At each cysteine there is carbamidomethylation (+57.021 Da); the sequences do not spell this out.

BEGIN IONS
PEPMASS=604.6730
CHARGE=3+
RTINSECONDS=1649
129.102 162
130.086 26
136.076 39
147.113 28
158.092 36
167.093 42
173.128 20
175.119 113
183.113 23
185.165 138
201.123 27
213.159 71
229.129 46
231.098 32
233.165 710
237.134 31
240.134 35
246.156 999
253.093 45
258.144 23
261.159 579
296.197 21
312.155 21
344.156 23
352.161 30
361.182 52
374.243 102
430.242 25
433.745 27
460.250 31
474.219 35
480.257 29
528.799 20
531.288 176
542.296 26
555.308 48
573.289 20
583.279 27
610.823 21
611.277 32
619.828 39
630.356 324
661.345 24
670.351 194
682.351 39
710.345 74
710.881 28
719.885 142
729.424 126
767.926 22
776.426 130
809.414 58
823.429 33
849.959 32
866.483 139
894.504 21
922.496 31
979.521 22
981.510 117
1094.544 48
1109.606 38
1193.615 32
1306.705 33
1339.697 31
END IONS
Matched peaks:
175.119 y1
246.156 y2
361.182 y3
460.250 y4
531.288 y5
630.356 y6
729.424 y7
866.483 y8
433.745 y8^2+
981.510 y9
1109.606 y10
555.308 y10^2+
619.828 y11^2+
1339.697 y12
670.351 y12^2+
719.885 y13^2+
480.257 y13^3+
776.426 y14^2+
849.959 y15^2+
261.159 b2
374.243 b3
542.296 b9^2+
158.092 y1-17
229.129 y2-17
344.156 y3-17
610.823 y11-18^2+
661.345 y12-18^2+
710.881 y13-18^2+
233.165 a2
173.128 int. VT-28
183.113 int. VT-18
185.165 int. LV-28
201.123 int. VT
213.159 int. LV
231.098 int. TE
237.134 int. HV
240.134 int. EK-18
253.093 int. DH
258.144 int. EK
352.161 int. DHV
474.219 int. TEKD
Best match: LFLVTEKDHVVAVDAR
Est. probability: 99%
Next best: n/a
Modifications: none; Bond coverage: 15 of 15; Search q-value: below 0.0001; Protein match: Outer membrane protein assembly factor BamB (yfgL, B6EGZ0); Residues whose order the peaks leave open: none

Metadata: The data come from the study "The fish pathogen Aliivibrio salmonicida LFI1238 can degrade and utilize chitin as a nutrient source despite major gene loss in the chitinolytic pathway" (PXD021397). The sample was taken from Aliivibrio salmonicida LFI1238. Sample conditions: strain: LFI1238; medium: minimal medium with 1% beta-chitin as sole carbon source; time: mid-exponential phase. Digestion was done with trypsin. The mass spectrometer used was Q Exactive, with HCD as the fragmentation method.